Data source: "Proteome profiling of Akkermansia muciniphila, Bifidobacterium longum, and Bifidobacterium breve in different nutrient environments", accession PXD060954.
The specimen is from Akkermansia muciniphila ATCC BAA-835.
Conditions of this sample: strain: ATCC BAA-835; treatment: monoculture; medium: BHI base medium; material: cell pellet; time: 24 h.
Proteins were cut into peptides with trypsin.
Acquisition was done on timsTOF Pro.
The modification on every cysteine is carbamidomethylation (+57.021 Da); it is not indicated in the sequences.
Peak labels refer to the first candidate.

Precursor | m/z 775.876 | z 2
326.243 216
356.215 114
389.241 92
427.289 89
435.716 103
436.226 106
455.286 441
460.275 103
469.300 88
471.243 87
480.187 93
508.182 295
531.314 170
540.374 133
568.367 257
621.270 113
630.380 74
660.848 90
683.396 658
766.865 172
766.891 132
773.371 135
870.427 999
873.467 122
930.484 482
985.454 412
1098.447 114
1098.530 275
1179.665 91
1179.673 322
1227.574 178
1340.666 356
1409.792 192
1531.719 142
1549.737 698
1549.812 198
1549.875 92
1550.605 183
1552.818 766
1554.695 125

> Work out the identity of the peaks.
389.241 -> y3; 460.275 -> y4; 531.314 -> y5; 630.380 -> y6; 873.467 -> y8; 930.484 -> y9; 508.182 -> b4; 621.270 -> b5; 480.187 -> a4; 766.865 -> p-H2O(2+)

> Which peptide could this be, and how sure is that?
ACFELGDQVAALEK, firm, 99%

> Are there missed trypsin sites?
Missed cleavages: none.